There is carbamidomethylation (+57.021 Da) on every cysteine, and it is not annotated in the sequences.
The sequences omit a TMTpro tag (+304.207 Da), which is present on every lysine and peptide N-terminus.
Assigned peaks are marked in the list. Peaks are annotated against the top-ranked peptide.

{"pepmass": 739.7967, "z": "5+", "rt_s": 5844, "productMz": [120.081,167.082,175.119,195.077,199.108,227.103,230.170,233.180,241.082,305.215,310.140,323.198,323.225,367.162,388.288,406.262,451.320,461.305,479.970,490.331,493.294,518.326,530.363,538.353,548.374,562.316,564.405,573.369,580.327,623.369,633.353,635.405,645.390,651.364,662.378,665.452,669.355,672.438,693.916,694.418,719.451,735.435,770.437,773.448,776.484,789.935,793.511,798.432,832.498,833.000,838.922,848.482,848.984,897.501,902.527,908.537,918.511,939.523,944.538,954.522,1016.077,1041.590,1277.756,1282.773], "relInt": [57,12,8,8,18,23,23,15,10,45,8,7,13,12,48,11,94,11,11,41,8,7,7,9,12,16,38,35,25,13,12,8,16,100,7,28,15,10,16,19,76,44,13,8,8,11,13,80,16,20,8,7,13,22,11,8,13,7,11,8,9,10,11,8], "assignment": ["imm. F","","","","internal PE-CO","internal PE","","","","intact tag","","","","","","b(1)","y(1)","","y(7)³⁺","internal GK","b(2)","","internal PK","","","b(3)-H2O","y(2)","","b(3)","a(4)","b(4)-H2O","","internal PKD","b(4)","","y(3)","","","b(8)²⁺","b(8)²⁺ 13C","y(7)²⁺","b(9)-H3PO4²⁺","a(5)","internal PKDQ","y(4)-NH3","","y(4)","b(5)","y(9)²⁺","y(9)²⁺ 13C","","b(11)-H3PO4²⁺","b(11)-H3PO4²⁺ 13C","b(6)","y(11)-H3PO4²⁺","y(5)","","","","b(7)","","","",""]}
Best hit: TSSAFVGKT(+79.97)PEAS(+79.97)PEPKDQTLK (very strong, 99%)
Mods: phosphorylation on T9 and phosphorylation on S13
Elemental formula: C133[13C]28H266N30[15N]8O54P2
Calculated mass: 3693.9414 Da
Cleavages seen: 15 of 21
From protein: 26S proteasome non-ATPase regulatory subunit 1 (PSMD1, Q99460)
Organism: Homo sapiens
Stretches of unproven order: T9-S13, P14-E15, P16-K17

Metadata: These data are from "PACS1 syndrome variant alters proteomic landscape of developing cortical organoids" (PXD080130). Organism(s): Homo sapiens. Conditions of this sample: material: cortical organoids. Protease used: trypsin. Peptides were fragmented with HCD and the spectra were recorded on Orbitrap Fusion Lumos.